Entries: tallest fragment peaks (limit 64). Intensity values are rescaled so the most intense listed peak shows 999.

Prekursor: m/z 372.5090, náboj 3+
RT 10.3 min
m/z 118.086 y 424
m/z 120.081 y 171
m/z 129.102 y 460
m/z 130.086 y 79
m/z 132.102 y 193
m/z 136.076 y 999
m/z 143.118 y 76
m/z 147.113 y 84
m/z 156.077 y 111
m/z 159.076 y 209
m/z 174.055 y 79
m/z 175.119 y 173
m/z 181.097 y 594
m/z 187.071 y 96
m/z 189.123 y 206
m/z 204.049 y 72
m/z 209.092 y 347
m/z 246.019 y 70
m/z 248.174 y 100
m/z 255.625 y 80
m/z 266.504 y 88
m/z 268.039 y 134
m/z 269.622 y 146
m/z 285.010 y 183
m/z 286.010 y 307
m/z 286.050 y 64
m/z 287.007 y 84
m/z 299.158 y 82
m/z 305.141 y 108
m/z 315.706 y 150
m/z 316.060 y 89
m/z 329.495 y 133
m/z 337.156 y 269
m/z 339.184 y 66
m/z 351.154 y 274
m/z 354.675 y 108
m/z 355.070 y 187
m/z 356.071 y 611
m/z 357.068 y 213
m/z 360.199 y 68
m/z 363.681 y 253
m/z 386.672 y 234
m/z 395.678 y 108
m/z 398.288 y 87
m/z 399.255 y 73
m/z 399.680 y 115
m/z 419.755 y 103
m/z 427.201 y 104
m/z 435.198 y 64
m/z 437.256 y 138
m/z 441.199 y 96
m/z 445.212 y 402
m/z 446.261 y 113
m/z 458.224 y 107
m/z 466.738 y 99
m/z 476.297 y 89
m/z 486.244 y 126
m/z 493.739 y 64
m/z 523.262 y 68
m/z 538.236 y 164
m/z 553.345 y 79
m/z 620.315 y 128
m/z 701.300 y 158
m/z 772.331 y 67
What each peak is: 118.086 (y1), 136.076 (imm(Y)), 189.123 (y2), 209.092 (b2-H2O), 299.158 (y5²⁺), 329.495 (y8³⁺), 354.675 (y6-H2O²⁺), 363.681 (y6²⁺), 445.212 (y7²⁺), 493.739 (y8²⁺), 538.236 (internal ERDH), 772.331 (b6-H2O)
Call: EPYERDHAV
Estimated confidence: 0.99
Mods: none
Formula: C48H70N14O17
Precursor error: +0.7 ppm
Share of listed intensity explained: 29%
Bond coverage: 6 of 8
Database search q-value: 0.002

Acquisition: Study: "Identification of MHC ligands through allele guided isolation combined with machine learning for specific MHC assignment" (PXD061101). The sample was sourced from Homo sapiens. Recorded for this sample: strain: LP-1; material: cell line MHC class I immunopeptides; extract: 20% acetonitrile C18 elution. Protease: none. The instrument was Q Exactive, and the fragmentation method was HCD.